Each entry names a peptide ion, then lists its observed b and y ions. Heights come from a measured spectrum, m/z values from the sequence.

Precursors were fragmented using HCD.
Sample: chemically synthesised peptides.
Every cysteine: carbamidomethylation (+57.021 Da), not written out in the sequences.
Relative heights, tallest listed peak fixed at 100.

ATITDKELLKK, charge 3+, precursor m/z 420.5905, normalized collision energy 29
147.113:20.0 <y1>
173.092:25.0 <b2>
251.192:1.0 <y4(2+)>
275.208:11.0 <y2>
379.760:10.0 <y6(2+)>
388.292:7.0 <y3>
437.274:11.0 <y7(2+)>
487.798:100.0 <y8(2+)>
501.376:9.0 <y4>
544.340:88.0 <y9(2+)>
557.329:1.0 <b10(2+)>
594.864:42.0 <y10(2+)>
630.419:12.0 <y5>
758.513:10.0 <y6>
759.388:1.0 <b7>
873.540:14.0 <y7>
974.588:23.0 <y8>

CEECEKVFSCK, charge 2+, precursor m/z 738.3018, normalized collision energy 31
147.113:32.0 <y1>
290.081:100.0 <b2>
307.143:96.0 <y2>
394.175:79.0 <y3>
419.123:64.0 <b3>
529.244:14.0 <y8(2+)>
541.244:90.0 <y4>
579.154:15.0 <b4>
593.765:31.0 <y9(2+)>
640.312:56.0 <y5>
658.286:13.0 <y10(2+)>
665.249:2.0 <b10(2+)>
708.196:20.0 <b5>
768.407:41.0 <y6>
836.291:12.0 <b6>
897.450:33.0 <y7>
935.360:35.0 <b7>
1057.480:54.0 <y8>
1082.428:20.0 <b8>
1169.460:11.0 <b9>
1186.523:61.0 <y9>
1315.566:7.0 <y10>
1329.491:5.0 <b10>

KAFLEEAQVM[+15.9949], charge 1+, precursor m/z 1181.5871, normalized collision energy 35
166.053:26.0 <y1>
200.139:15.0 <b2>
265.122:38.0 <y2>
347.208:29.0 <b3>
393.180:12.0 <y3>
460.292:46.0 <b4>
464.217:5.0 <y4>
589.334:62.0 <b5>
593.260:2.0 <y5>
718.377:78.0 <b6>
789.414:100.0 <b7>
917.473:100.0 <b8>
1016.541:56.0 <b9>

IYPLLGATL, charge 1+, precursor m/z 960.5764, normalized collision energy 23
277.155:3.0 <b2>
374.207:6.0 <b3>
474.292:13.0 <y5>
487.292:17.0 <b4>
600.376:34.0 <b5>
657.397:13.0 <b6>
684.429:100.0 <y7>
728.434:48.0 <b7>
829.482:25.0 <b8>
847.492:7.0 <y8>

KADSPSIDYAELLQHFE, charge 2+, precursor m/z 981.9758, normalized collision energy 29
148.060:3.0 <y1>
200.139:8.0 <b2>
295.129:13.0 <y2>
315.166:31.0 <b3>
402.198:24.0 <b4>
432.188:100.0 <y3>
489.232:2.0 <b9(2+)>
499.251:3.0 <b5>
524.751:2.0 <b10(2+)>
560.246:23.0 <y4>
586.283:6.0 <b6>
589.272:14.0 <b11(2+)>
645.814:12.0 <b12(2+)>
673.330:18.0 <y5>
699.367:19.0 <b7>
702.356:5.0 <b13(2+)>
766.386:3.0 <b14(2+)>
781.380:8.0 <y13(2+)>
786.414:16.0 <y6>
814.394:26.0 <b8>
824.896:2.0 <y14(2+)>
834.915:59.0 <b15(2+)>
908.449:39.0 <b16(2+)>
915.457:10.0 <y7>
917.928:2.0 <y16(2+)>
977.457:9.0 <b9>
986.494:11.0 <y8>
1048.495:10.0 <b10>
1149.557:16.0 <y9>
1177.537:20.0 <b11>
1264.584:15.0 <y10>
1290.621:15.0 <b12>
1377.668:2.0 <y11>
1403.705:12.0 <b13>
1464.701:1.0 <y12>
1531.764:10.0 <b14>
1561.753:3.0 <y13>

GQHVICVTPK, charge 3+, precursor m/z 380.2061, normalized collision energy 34
147.113:27.0 <y1>
186.087:2.0 <b2>
244.166:100.0 <y2>
268.153:3.0 <b5(2+)>
323.146:55.0 <b3>
345.213:31.0 <y3>
348.168:7.0 <b6(2+)>
422.215:36.0 <b4>
444.282:8.0 <y4>
477.266:1.0 <y8(2+)>
535.299:13.0 <b5>
604.312:18.0 <y5>
695.329:5.0 <b6>
717.396:2.0 <y6>

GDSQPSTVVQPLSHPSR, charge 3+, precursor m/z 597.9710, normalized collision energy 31
173.056:17.0 <b2>
175.119:1.0 <y1>
260.088:9.0 <b3>
359.204:16.0 <y3>
388.146:4.0 <b4>
397.219:16.0 <y7(2+)>
461.249:3.0 <y8(2+)>
496.263:8.0 <y4>
510.783:8.0 <y9(2+)>
560.317:8.0 <y10(2+)>
583.295:12.0 <y5>
610.841:12.0 <y11(2+)>
654.357:11.0 <y12(2+)>
696.379:4.0 <y6>
702.883:100.0 <y13(2+)>
793.432:85.0 <y7>
921.490:35.0 <y8>
1020.559:28.0 <y9>
1119.627:4.0 <y10>
1220.675:3.0 <y11>
1307.707:2.0 <y12>

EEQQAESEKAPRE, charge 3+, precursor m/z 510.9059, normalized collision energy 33
259.092:7.0 <b2>
300.677:7.0 <y5(2+)>
304.162:1.0 <y2>
365.198:2.0 <y6(2+)>
401.214:30.0 <y3>
408.714:43.0 <y7(2+)>
472.251:36.0 <y4>
473.235:36.0 <y8(2+)>
508.754:100.0 <y9(2+)>
572.783:38.0 <y10(2+)>
600.346:19.0 <y5>
636.813:18.0 <y11(2+)>
692.329:4.0 <b12(2+)>
701.334:4.0 <y12(2+)>
729.389:6.0 <y6>
816.421:13.0 <y7>
945.464:5.0 <y8>
1016.501:5.0 <y9>

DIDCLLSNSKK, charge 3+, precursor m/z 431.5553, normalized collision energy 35
147.113:91.0 <y1>
229.118:35.0 <b2>
275.208:27.0 <y2>
282.161:4.0 <y5(2+)>
338.703:6.0 <y6(2+)>
344.145:5.0 <b3>
362.240:14.0 <y3>
475.260:15.0 <y8(2+)>
476.283:17.0 <y4>
504.176:5.0 <b4>
532.774:31.0 <y9(2+)>
563.315:100.0 <y5>
676.399:83.0 <y6>
789.483:50.0 <y7>

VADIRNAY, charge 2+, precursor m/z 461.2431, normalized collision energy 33
171.113:24.0 <b2>
182.081:13.0 <y1>
253.118:2.0 <y2>
286.140:8.0 <b3>
523.262:13.0 <y4>
555.325:3.0 <b5>
636.346:100.0 <y5>
669.368:5.0 <b6>
740.405:5.0 <b7>
751.373:100.0 <y6>
822.410:68.0 <y7>